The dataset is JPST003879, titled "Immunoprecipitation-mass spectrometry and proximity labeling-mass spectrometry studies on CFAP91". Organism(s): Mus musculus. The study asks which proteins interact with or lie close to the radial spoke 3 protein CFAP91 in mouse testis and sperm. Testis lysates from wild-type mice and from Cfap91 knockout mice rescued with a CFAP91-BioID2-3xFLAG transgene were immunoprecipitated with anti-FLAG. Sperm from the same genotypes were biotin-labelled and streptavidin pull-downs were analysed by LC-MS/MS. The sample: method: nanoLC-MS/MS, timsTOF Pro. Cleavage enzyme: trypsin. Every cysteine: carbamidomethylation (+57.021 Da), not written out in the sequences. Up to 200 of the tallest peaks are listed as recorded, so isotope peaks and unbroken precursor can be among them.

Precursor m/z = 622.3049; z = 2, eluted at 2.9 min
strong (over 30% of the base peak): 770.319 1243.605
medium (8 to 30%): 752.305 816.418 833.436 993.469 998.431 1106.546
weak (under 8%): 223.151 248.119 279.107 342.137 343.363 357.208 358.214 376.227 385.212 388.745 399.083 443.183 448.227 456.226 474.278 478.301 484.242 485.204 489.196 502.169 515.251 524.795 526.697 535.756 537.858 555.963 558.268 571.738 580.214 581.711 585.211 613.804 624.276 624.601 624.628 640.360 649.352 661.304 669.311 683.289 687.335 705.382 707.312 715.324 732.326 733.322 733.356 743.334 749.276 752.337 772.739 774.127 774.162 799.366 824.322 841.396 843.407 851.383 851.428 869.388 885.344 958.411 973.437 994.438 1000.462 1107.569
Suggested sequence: HLCQGSSVEVK (0.99)
Mods: only the fixed ones; Molecular formula: C51H86N16O18S; Mass error: -6.0 ppm; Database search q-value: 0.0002; Protein match: Cullin-9 (Cul9, Q80TT8)
Matched peaks: 705.382: y7; 833.436: y8; 993.469: y9; 1106.546: y10; 683.289: b6; 770.319: b7; 869.388: b8; 998.431: b9; 357.208: y3-H2O; 816.418: y8-NH3; 752.305: b7-H2O; 851.383: b8-H2O; 223.151: a2; 841.396: a8; 1243.605: prec